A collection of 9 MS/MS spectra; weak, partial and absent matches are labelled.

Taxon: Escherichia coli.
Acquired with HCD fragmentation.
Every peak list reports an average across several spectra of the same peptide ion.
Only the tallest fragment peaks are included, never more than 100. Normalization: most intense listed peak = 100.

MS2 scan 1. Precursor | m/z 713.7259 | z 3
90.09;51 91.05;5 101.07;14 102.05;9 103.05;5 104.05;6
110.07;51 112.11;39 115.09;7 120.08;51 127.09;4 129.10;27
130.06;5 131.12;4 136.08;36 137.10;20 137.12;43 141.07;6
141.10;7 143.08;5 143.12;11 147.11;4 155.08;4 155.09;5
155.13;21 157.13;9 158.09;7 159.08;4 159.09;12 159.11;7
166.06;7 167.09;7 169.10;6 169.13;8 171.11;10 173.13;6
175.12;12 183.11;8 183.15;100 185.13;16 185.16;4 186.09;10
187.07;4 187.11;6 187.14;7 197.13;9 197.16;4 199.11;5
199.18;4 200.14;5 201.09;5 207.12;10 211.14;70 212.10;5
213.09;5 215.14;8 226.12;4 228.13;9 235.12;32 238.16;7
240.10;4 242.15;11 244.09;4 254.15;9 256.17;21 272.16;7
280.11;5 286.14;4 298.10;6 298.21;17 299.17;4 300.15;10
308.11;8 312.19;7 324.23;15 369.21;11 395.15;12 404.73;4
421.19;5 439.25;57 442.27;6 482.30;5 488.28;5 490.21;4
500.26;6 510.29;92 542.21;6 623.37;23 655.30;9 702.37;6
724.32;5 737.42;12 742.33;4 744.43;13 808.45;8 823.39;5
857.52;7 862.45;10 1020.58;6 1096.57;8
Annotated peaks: 1020.58 y(19)^2+; 171.11 b(2); 702.37 b(14)^2+; 862.45 y(16)-NH3^2+; 143.12 a(2); 110.07 H immonium; 120.08 F immonium
Leading candidate: VAIDA(+42.05)INAAGAPHC(+57.02)FLSVTK(+42.05)
Certainty: low
Alternatives: NGSILEITLDRPKANAIDAK - very low; AIGIEQPSLVRTLDQLEEK - very low

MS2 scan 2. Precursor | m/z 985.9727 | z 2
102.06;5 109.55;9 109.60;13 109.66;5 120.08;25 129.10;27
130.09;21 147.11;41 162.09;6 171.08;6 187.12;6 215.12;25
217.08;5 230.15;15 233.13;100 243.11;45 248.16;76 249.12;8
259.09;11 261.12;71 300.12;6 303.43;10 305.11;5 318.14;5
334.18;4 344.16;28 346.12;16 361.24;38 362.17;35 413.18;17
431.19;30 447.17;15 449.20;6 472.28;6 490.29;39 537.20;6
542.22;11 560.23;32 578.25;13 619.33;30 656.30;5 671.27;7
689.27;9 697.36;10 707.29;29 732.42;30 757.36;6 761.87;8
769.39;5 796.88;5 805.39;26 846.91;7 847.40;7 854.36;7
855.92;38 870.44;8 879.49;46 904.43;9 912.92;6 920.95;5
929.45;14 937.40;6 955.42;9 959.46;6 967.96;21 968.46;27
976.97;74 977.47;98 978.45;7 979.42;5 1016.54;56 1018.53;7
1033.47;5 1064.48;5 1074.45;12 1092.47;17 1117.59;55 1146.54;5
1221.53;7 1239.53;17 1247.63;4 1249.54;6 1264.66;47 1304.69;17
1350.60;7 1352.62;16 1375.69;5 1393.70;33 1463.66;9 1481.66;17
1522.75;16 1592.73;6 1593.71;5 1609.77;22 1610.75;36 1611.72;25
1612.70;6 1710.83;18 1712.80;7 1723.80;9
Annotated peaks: 147.11 y(1); 248.16 y(2); 361.24 y(3); 490.29 y(4); 619.33 y(5); 732.42 y(6); 879.49 y(7); 1016.54 y(8); 1117.59 y(9); 1264.66 y(10); 1393.70 y(11); 697.36 y(11)^2+; 1522.75 y(12); 761.87 y(12)^2+; 1609.77 y(13); 805.39 y(13)^2+; 1710.83 y(14); 855.92 y(14)^2+; 929.45 y(15)^2+; 261.12 b(2); 362.17 b(3); 449.20 b(4); 578.25 b(5); 707.29 b(6); 854.36 b(7); 1092.47 b(9); 1239.53 b(10); 1352.62 b(11); 1481.66 b(12); 1723.80 b(14); 912.92 b(15)^2+; 129.10 y(1)-H2O; 130.09 y(1)-NH3; 230.15 y(2)-H2O; 472.28 y(4)-H2O; 1247.63 y(10)-NH3; 1375.69 y(11)-H2O; 846.91 y(14)-H2O^2+; 847.40 y(14)-NH3^2+; 243.11 b(2)-H2O; 344.16 b(3)-H2O; 431.19 b(4)-H2O; 560.23 b(5)-H2O; 689.27 b(6)-H2O; 937.40 b(8)-H2O; 1074.45 b(9)-H2O; 1221.53 b(10)-H2O; 1463.66 b(12)-H2O; 233.13 a(2); 334.18 a(3); 1064.48 a(9); 976.97 parent-H2O^2+; 977.47 parent-NH3^2+; 217.08 internal-SE; 249.12 internal-FT; 259.09 internal-EE; 346.12 internal-SEE; 447.17 internal-TSEE; 102.06 E immonium; 120.08 F immonium
Leading candidate: (+42.01)-AFTSEEFTHFLEELTK
Certainty: very high
Modified residues: acetylation on the N-terminus
Chemical formula: C91H131N19O30

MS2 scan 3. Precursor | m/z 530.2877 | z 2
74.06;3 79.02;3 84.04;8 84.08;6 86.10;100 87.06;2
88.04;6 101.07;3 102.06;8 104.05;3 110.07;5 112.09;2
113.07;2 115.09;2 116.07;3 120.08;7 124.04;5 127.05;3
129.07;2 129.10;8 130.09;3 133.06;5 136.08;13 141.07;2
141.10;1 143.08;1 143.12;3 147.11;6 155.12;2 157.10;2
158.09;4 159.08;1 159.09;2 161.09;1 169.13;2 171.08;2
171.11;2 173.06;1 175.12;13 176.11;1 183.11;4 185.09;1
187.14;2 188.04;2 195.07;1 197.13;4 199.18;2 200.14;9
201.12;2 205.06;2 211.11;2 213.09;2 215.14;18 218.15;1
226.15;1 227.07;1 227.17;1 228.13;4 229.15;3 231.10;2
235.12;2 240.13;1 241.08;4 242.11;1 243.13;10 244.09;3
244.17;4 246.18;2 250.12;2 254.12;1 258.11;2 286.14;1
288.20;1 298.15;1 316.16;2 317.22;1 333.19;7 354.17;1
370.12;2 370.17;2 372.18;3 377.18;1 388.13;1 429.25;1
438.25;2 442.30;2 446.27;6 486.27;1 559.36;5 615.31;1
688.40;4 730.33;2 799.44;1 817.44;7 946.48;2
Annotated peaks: 175.12 y(1); 333.19 y(3); 446.27 y(4); 559.36 y(5); 688.40 y(6); 817.44 y(7); 946.48 y(8); 243.13 b(2); 372.18 b(3); 158.09 y(1)-NH3; 429.25 y(4)-NH3; 799.44 y(7)-H2O; 354.17 b(3)-H2O; 215.14 a(2); 141.07 internal-GT-H2O; 143.12 internal-LG-CO; 159.08 internal-GT; 171.11 internal-LG; 199.18 internal-LL-CO; 227.17 internal-LL; 370.12 internal-EED(+14.02)-H2O; 388.13 internal-EED(+14.02); 74.06 T immonium; 84.04 E-H2O immonium; 86.10 L/I immonium; 102.06 E immonium; 112.09 R-NH3 immonium
Leading candidate: IEED(+14.02)LLGTR
Certainty: very high
Modified residues: methylation on D4
Chemical formula: C45H78N12O17

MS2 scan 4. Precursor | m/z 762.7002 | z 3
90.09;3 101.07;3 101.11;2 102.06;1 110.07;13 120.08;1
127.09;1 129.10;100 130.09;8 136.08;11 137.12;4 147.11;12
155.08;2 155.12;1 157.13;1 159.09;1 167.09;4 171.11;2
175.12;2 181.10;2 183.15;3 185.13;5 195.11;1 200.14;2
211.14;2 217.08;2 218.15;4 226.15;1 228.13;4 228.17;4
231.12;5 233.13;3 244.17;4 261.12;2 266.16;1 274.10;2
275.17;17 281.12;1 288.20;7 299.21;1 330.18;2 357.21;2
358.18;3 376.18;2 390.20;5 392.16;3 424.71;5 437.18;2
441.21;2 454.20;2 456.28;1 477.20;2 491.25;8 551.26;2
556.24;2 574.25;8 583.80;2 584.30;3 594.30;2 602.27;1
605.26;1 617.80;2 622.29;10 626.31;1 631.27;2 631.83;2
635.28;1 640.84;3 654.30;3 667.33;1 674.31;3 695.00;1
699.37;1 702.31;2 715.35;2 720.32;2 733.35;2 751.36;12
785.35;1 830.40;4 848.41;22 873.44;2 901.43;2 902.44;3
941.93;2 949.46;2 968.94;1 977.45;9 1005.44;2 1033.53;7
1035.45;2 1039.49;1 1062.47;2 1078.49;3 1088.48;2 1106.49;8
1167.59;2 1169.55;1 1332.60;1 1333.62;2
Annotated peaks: 147.11 y(1); 218.15 y(2); 275.17 y(3); 390.20 y(4); 491.25 y(5); 654.30 y(6); 751.36 y(7); 376.18 y(7)^2+; 848.41 y(8); 424.71 y(8)^2+; 949.46 y(9); 1169.55 y(11); 1332.60 y(12); 228.17 b(2); 299.21 b(3); 129.10 y(1)-H2O; 130.09 y(1)-NH3; 200.14 y(2)-H2O; 733.35 y(7)-H2O; 830.40 y(8)-H2O; 211.14 b(2)-NH3; 274.10 internal-TDG; 358.18 internal-PPY; 477.20 internal-PYTD; 574.25 internal-PPYTD; 605.26 internal-PYTDGA; 631.27 internal-PPYTDG; 101.07 Q immonium; 101.11 K immonium; 136.08 Y immonium; 1333.62 y(12) iso1
Leading candidate: VKAQGNM(+57.02)PAYGYTPPYTDGAK
Certainty: very high
Modified residues: carbamidomethylation on M7
Chemical formula: C102H152N26O32S

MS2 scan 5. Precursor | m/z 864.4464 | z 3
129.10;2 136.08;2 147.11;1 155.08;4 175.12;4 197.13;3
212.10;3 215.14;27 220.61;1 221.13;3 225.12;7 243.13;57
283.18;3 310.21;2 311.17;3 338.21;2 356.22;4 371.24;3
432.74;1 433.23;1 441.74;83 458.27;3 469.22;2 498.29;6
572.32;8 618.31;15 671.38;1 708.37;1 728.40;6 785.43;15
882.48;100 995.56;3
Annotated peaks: 175.12 y(1); 371.24 y(3); 458.27 y(4); 572.32 y(5); 671.38 y(6); 728.40 y(7); 785.43 y(8); 882.48 y(9); 441.74 y(9)^2+; 995.56 y(10); 498.29 y(10)^2+; 221.13 y(4)-NH3^2+; 432.74 y(9)-H2O^2+; 433.23 y(9)-NH3^2+; 155.08 internal-PG; 197.13 internal-PV; 212.10 internal-PGG; 215.14 internal-EL-CO; 225.12 internal-EL-H2O; 243.13 internal-EL; 311.17 internal-PGGV; 338.21 internal-ELI-H2O; 356.22 internal-ELI; 136.08 Y immonium
Leading candidate: M(+15.99)SKSENLYSAARELIPGGVNSPVR
Certainty: high
Modified residues: oxidation on M1
Chemical formula: C110H183N33O37S

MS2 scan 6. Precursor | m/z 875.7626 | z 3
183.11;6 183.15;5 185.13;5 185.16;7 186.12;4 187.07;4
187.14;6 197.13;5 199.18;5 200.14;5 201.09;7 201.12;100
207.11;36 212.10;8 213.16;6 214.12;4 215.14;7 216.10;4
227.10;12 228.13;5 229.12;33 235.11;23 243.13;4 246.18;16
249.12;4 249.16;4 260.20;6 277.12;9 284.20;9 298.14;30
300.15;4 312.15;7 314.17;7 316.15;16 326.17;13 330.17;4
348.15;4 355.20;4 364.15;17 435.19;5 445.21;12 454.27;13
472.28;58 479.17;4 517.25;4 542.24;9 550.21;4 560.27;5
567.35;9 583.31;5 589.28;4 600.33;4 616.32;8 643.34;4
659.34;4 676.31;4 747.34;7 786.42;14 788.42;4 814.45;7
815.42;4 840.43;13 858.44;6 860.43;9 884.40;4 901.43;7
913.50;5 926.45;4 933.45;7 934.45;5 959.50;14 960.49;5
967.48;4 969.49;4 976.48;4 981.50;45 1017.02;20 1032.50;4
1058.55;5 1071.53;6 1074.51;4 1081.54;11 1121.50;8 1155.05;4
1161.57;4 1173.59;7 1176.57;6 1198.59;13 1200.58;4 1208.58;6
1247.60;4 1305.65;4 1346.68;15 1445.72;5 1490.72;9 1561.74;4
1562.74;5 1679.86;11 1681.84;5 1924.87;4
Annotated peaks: 246.18 y(2); 472.28 y(4); 600.33 y(5); 786.42 y(6); 901.43 y(7); 1200.58 y(9); 933.45 y(15)^2+; 229.12 b(2); 316.15 b(3); 454.27 y(4)-H2O; 228.13 y(4)-NH3^2+; 583.31 y(5)-NH3; 884.40 y(7)-NH3; 298.14 b(3)-H2O; 445.21 b(4)-H2O; 201.12 a(2); 326.17 internal-PEV; 348.15 internal-FEA; 364.15 internal-SFE; 435.19 internal-SFEA; 517.25 internal-PNAPH; 616.32 internal-PNAPHV
Leading candidate: DISFEAPNAPHVFQK(+43.01)DWQPEVK
Certainty: high
Modified residues: carbamylation on K15
Chemical formula: C120H173N31O36

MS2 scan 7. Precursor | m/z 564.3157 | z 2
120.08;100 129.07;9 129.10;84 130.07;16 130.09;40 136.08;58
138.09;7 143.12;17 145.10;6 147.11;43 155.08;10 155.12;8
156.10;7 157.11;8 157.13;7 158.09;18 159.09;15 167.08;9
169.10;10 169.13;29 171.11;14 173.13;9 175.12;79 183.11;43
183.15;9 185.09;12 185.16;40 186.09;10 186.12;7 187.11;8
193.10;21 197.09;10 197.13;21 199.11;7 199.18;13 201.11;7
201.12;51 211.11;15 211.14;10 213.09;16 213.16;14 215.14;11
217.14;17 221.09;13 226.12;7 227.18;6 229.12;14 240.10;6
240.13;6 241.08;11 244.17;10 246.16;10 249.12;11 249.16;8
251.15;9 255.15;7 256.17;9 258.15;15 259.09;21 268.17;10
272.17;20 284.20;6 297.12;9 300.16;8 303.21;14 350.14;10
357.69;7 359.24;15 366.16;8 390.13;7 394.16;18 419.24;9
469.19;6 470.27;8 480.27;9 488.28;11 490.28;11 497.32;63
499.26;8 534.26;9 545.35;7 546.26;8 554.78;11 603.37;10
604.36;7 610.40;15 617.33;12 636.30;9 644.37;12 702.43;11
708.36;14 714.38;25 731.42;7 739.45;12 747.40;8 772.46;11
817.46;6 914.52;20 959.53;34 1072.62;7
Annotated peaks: 175.12 y(1); 246.16 y(2); 359.24 y(3); 490.28 y(4); 603.37 y(5); 702.43 y(6); 817.46 y(7); 914.52 y(8); 157.11 y(1)-H2O; 158.09 y(1)-NH3; 197.09 b(2)-NH3; 186.12 a(2)
Leading candidate: VNPDVLMLAR
Certainty: high
Modified residues: none
Chemical formula: C49H86N14O14S

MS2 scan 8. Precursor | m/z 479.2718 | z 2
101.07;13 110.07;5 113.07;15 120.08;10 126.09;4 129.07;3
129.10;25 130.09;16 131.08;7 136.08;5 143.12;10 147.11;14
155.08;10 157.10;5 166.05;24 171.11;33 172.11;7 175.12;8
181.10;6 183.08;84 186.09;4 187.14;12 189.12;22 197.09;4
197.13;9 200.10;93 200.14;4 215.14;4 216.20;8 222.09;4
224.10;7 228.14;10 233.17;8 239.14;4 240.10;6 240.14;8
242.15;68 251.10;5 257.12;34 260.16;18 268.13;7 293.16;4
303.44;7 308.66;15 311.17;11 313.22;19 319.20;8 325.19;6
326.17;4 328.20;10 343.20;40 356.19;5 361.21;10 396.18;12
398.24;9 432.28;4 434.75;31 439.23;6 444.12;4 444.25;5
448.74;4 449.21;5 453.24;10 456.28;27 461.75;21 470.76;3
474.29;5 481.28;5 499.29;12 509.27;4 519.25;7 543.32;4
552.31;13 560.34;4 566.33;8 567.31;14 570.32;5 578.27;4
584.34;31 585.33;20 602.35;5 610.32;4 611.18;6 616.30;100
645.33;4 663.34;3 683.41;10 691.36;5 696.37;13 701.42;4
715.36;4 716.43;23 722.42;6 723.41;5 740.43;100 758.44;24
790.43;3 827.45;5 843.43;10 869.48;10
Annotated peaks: 189.12 y(1); 260.16 y(2); 361.21 y(3); 474.29 y(4); 602.35 y(5); 701.42 y(6); 758.44 y(7); 200.10 b(2); 257.12 b(3); 356.19 b(4); 171.11 y(1)-H2O; 242.15 y(2)-H2O; 343.20 y(3)-H2O; 456.28 y(4)-H2O; 584.34 y(5)-H2O; 585.33 y(5)-NH3; 683.41 y(6)-H2O; 740.43 y(7)-H2O; 869.48 y(8)-NH3; 434.75 y(8)-H2O^2+; 183.08 b(2)-NH3; 240.10 b(3)-NH3; 172.11 a(2); 328.20 a(4); 470.76 parent-NH3^2+; 129.10 internal-GV-CO; 157.10 internal-GV; 186.09 internal-QG; 187.14 internal-LT-CO; 197.13 internal-LT-H2O; 200.14 internal-VQ-CO; 215.14 internal-LT; 228.14 internal-VQ; 398.24 internal-GVQL; 101.07 Q immonium; 126.09 K(ac)-NH3 immonium; 143.12 K(ac) immonium
Leading candidate: AQGVQLTAK(+42.01)
Certainty: very high
Modified residues: acetylation on K9
Chemical formula: C41H72N12O14

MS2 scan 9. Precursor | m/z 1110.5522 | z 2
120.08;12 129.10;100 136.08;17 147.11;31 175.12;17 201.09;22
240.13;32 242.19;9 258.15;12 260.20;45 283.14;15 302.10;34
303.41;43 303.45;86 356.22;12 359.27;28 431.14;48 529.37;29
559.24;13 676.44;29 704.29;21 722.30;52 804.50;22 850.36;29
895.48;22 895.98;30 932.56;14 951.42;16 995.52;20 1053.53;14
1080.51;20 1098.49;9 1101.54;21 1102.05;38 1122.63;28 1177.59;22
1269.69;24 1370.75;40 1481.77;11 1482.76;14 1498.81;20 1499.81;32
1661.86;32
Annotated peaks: 147.11 y(1); 260.20 y(2); 359.27 y(3); 529.37 y(5); 676.44 y(6); 804.50 y(7); 932.56 y(8); 1122.63 y(9); 1269.69 y(10); 1370.75 y(11); 1498.81 y(12); 1661.86 y(13); 895.48 y(14)^2+; 995.52 y(16)^2+; 302.10 b(3); 431.14 b(4); 559.24 b(5); 722.30 b(6); 850.36 b(7); 951.42 b(8); 1098.49 b(9); 129.10 y(1)-H2O; 242.19 y(2)-H2O; 1481.77 y(12)-NH3; 704.29 b(6)-H2O; 1101.54 parent-H2O^2+; 1102.05 parent-NH3^2+; 201.09 internal-AE; 240.13 internal-EK-H2O; 258.15 internal-EK; 120.08 F immonium; 136.08 Y immonium; 895.98 y(14)^2+ iso1; 1482.76 y(12)-NH3 iso1; 1499.81 y(12) iso1
Leading candidate: DDAEKYQTFW(+3.99)QQFGLVLK
Certainty: very high
Modified residues: oxidation to kynurenine on W10
Chemical formula: C103H150N24O31